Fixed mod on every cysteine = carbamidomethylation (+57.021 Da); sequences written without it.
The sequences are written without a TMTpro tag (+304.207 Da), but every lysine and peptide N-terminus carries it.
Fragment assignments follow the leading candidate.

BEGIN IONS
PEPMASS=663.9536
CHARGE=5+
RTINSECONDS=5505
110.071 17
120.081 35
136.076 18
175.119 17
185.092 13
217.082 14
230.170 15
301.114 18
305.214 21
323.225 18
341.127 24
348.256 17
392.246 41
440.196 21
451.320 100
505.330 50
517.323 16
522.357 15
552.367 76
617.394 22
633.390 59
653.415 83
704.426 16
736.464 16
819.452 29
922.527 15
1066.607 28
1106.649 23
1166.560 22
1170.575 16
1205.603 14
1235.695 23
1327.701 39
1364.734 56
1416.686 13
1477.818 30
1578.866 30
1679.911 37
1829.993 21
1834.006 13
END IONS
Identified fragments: 175.12 [y1], 736.46 [y3], 922.53 [y5], 1106.65 [y7], 1235.70 [y8], 1364.73 [y9], 1477.82 [y10], 1578.87 [y11], 1679.91 [y12], 392.25 [b1], 505.33 [b2], 633.39 [b3], 704.43 [b4], 819.45 [b5], 305.21 [cleaved tag]
Assignment: SLQADTTNTDTALTTLEEALADKER, probability 99%
Modified residues: only the fixed ones | Theoretical neutral mass: 3314.7339 Da | Share of listed intensity explained: 40% | Backbone bonds with an ion: 14 of 24 | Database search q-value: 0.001 | Protein: ELKS/Rab6-interacting/CAST family member 1 (Erc1, Q811U3) | Measured neutral mass: 3314.732 Da

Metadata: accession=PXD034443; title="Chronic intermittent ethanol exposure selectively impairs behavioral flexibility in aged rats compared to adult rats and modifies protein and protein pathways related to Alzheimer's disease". Sample species: Rattus norvegicus. Conditions of this sample: material: hippocampus; time: aged (70 weeks old at start); tmt mix: ethanol gavage and water gavage rats; fraction: 19. Proteins were digested with trypsin. Acquired on Q Exactive HF.